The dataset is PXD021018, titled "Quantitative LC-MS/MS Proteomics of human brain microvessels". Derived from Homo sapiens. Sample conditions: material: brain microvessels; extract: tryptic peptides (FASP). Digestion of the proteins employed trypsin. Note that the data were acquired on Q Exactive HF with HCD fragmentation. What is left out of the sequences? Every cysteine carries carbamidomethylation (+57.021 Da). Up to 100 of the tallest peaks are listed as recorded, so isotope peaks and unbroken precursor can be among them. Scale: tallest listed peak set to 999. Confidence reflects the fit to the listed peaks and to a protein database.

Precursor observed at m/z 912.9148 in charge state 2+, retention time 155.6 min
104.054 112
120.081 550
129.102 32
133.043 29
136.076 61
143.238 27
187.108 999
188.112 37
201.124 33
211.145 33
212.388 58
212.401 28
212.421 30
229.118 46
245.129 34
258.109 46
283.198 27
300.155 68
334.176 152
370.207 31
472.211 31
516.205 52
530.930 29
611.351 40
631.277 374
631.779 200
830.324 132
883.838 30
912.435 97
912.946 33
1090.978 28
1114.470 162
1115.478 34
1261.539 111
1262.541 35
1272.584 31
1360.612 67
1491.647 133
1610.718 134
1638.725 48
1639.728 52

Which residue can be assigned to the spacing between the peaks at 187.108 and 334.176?
The gap comes to 147.068. The residue that fits is phenylalanine (F), residue mass 147.068.

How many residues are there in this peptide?
The peptide has 16 residues.

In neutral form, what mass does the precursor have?
The calculation (m/z − 1.00728) × 2 returns 1823.815 Da.

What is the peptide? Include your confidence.
  RDEDAENLGNFVMFPA	0.99

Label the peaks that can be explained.
104.054 immonium M, 120.081 immonium F, 187.108 y2, 188.112 y2 iso1, 245.129 int(FP), 334.176 y3, 472.211 b8^2, 516.205 b4, 631.277 b11^2, 631.779 b11^2 iso1, 830.324 b7, 1114.470 b10, 1115.478 b10 iso1, 1261.539 b11, 1262.541 b11 iso1, 1360.612 b12, 1491.647 b13, 1610.718 a14, 1638.725 b14, 1639.728 b14 iso1

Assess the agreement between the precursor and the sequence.
Theory gives m/z 912.9147; the error is then +0.1 ppm.